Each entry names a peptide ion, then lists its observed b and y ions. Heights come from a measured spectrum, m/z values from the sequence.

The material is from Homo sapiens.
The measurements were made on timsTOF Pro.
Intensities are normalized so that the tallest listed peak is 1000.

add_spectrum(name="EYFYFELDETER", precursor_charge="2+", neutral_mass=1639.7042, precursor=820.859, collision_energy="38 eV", mz_array=np.array([293.11, 304.16, 405.21, 440.18, 534.25, 603.24, 649.28, 750.31, 762.36, 879.36, 891.41, 1038.47, 1201.54, 1348.61]), intensity_array=np.array([516, 376, 318, 452, 242, 153, 637, 376, 688, 446, 1000, 478, 166, 255]), assignment=["b2", "y2", "y3", "b3", "y4", "b4", "y5", "b5", "y6", "b6", "y7", "y8", "y9", "y10"])

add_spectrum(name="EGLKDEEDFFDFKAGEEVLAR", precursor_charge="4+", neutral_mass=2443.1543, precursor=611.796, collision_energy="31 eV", mz_array=np.array([294.18, 359.24, 401.18, 422.73, 458.31, 486.78, 543.28, 560.31, 587.35, 617.82, 672.32, 691.36, 764.89, 773.42, 822.41, 844.45, 916.39, 1119.62]), intensity_array=np.array([340, 433, 393, 220, 727, 693, 747, 1000, 413, 787, 667, 367, 560, 420, 160, 393, 313, 247]), assignment=["y5++", "y3", "b7++", "y8++", "y4", "y9++", "b5", "y10++", "y5", "y11++", "b6", "y12++", "y13++", "y7", "y14++", "y8", "b8", "y10"])

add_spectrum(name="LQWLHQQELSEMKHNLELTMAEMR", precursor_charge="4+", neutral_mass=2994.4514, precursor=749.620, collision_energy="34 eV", mz_array=np.array([306.16, 339.69, 403.72, 428.23, 435.20, 467.75, 490.73, 506.24, 532.27, 541.31, 632.33, 637.28, 672.82, 678.37, 736.87, 738.33, 806.43, 851.41, 910.43, 951.97, 966.97, 980.45, 1063.53, 1093.54, 1095.52, 1129.57, 1176.62, 1344.64, 1345.66]), intensity_array=np.array([923, 654, 446, 677, 492, 600, 700, 977, 1000, 446, 415, 415, 554, 308, 584, 800, 385, 377, 546, 954, 592, 531, 323, 223, 492, 446, 577, 431, 161]), assignment=["y2", "b5++", "b6++", "b3", "y3", "b7++", "y8++", "y4", "b8++", "b4", "b10++", "y5", "y11++", "b5", "y12++", "y6", "b6", "y7", "y15++", "b15++", "y16++", "y8", "b8", "y9", "y18++", "b18++", "b9", "y11", "b22++"])